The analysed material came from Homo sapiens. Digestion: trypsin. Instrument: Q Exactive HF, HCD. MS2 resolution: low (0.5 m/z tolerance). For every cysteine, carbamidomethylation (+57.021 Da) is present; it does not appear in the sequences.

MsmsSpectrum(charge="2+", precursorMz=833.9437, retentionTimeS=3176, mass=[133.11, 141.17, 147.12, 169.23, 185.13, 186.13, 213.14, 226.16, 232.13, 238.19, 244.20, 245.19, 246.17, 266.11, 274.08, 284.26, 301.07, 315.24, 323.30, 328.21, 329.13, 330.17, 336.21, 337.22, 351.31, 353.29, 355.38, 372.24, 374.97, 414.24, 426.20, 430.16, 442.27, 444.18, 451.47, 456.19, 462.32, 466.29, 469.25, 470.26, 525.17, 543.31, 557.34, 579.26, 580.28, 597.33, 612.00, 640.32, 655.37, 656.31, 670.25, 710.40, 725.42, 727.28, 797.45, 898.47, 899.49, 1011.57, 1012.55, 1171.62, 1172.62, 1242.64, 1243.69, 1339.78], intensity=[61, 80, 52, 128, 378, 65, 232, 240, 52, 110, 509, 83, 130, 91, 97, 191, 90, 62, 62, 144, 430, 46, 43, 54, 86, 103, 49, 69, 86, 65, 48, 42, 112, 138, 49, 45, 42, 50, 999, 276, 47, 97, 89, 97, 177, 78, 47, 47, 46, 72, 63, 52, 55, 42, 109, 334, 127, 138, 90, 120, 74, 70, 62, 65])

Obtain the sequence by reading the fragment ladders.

The neutral mass of the precursor (m/z 833.9437, 2+) is 1665.873 Da.

y ladder, read from the C-terminal end, beginning with water plus a proton (19.018):
y1 147.12: +128.10 = K/Q
y2 244.20: +97.08 = P
y3 315.24: +71.04 = A
y4 372.24: +57.00 = G
y5 469.25: +97.01 = P
y6 597.33: +128.08 = K/Q
y7 710.40: +113.07 = L/I
y8 797.45: +87.05 = S
y9 898.47: +101.02 = T
y10 1011.57: +113.10 = L/I
y11 1171.62: +160.05 = C(+57.02)
y12 1242.64: +71.02 = A
y13 1339.78: +97.14 = P
From the last y ion to the whole peptide (MH+): 327.10 = a gap of unknown composition

We read the b series from the N-terminus, starting from a proton (1.007):
b2 213.14: +212.13 = possibly D + P, or L/I + V (order not shown)
b3 328.21: +115.07 = D
b 656.31: +328.10 = a gap of unknown composition

The steps fix <gap 212.13>DPACLTSL(K/Q)PGAP(K/Q), where a mass stands for residues that they leave open. I and L are not distinguished.

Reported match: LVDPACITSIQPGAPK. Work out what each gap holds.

LV accounts for the 212.13 gap (calc. 212.152).
Calculated mass 1665.876 Da; observed 1665.873 Da.

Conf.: 0.99
Ion assignments:
y1	147.12
y2	244.20
y3	315.24
y4	372.24
y5	469.25
y6	597.33
y7	710.40
y8	797.45
y9	898.47
y10	1011.57
y11	1171.62
y12	1242.64
y13	1339.78
b2	213.14
b3	328.21
b6	656.31
y2-H2O	226.16
y6-H2O	579.26
y6-NH3	580.28
a2	185.13
y5 M+1	470.26
y9 M+1	899.49
y10 M+1	1012.55
y11 M+1	1172.62
y12 M+1	1243.69